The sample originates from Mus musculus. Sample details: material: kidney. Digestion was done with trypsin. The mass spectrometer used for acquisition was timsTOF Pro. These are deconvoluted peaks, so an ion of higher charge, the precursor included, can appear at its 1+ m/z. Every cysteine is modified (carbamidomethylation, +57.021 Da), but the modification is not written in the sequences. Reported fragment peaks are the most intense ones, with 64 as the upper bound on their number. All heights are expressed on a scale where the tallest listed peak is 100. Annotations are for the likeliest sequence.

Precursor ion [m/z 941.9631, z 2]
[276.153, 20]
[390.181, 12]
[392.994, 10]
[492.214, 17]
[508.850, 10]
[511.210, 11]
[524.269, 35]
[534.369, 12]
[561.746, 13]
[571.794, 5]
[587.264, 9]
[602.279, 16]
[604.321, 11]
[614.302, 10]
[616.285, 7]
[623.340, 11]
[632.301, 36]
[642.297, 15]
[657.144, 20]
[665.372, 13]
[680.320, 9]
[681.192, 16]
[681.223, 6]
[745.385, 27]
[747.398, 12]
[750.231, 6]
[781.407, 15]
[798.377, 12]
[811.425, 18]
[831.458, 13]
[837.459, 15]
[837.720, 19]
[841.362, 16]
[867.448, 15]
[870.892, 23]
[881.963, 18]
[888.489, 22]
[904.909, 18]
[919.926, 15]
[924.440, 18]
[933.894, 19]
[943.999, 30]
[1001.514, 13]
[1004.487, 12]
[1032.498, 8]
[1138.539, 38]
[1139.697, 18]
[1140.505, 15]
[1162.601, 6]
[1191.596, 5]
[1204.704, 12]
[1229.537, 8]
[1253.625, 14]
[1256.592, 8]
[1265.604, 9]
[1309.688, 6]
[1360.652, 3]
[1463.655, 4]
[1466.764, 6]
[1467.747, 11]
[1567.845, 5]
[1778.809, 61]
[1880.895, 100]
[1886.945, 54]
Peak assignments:
y2 +EK 276.153
y4 +TF 524.269
y10 1138.539
b5 632.301
b6 +L 745.385
b12(2+) 680.320
y6-H2O 747.398
b5-H2O 614.302
b11-NH3 1229.537
Assignment: GNM(ox)VK(hib)LNDGSQITFEK
Confidence: possible
Measured neutral mass: 1881.912 Da